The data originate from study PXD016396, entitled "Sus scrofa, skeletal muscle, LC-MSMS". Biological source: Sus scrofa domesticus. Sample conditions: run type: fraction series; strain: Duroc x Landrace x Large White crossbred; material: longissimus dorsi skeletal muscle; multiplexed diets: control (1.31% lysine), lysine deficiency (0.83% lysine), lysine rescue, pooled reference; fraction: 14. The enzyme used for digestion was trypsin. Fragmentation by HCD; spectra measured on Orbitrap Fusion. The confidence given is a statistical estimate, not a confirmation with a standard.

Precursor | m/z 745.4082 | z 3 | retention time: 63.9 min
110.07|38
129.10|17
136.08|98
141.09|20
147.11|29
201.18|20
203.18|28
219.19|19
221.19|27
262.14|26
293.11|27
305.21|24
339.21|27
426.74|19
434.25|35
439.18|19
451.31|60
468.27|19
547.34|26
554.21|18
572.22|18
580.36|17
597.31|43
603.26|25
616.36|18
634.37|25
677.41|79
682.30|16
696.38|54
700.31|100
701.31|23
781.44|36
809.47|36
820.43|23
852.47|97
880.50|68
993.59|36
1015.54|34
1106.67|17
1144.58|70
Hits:
1) (+304.21)-EISFAYEVLSNPEK(+304.21) - 99%
Mods: an iTRAQ 8-plex tag on the N-terminus and an iTRAQ 8-plex tag on K14
Chemical formula: C88[13C]14H160N22[15N]2O31
From protein: DnaJ homolog subfamily A member 2 (DNAJA2, A0A4X1TXQ3)
Taxon: Sus scrofa
Residues whose order the peaks leave open: V8-N11
Labelled peaks:
136.08 → immonium Y
293.11 → int. YE
339.21 → y3(2+)
434.25 → b1
451.31 → y1
547.34 → b2
580.36 → y2
616.36 → b3-18
634.37 → b3
677.41 → y3
781.44 → b4
852.47 → b5
1015.54 → b6
1144.58 → b7